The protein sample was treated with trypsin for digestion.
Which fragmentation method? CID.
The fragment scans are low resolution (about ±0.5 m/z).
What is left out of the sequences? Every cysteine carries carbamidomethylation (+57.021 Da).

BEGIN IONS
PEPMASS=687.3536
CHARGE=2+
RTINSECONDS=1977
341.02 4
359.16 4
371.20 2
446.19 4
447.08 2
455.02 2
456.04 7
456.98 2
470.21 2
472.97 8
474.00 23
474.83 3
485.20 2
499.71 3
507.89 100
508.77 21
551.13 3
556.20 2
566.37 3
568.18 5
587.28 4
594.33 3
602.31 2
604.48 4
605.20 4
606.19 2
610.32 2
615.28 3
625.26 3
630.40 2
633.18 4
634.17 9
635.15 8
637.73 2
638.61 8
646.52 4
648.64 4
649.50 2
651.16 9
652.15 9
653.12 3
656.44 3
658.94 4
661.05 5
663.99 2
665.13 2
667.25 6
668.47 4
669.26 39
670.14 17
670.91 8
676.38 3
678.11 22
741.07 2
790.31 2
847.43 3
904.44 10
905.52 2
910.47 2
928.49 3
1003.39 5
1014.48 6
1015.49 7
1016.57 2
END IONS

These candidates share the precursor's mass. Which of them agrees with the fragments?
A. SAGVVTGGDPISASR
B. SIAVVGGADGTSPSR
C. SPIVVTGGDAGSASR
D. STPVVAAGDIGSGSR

Answer: B
b and y ions matched to peaks: 1 for A, 12 for B, 0 for C and 1 for D.

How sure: 99%
What each peak is:
359.16 → y3 +PSR
446.19 → y4 +S
790.31 → y8
847.43 → y9 +G
904.44 → y10 +G
1003.39 → y11 +V
371.20 → b4
470.21 → b5 +V
928.49 → b11
1015.49 → b12 +S
566.37 → b7-H2O
910.47 → b11-H2O
678.11 → precursor-H2O++
905.52 → y10 isotope
1016.57 → b12 isotope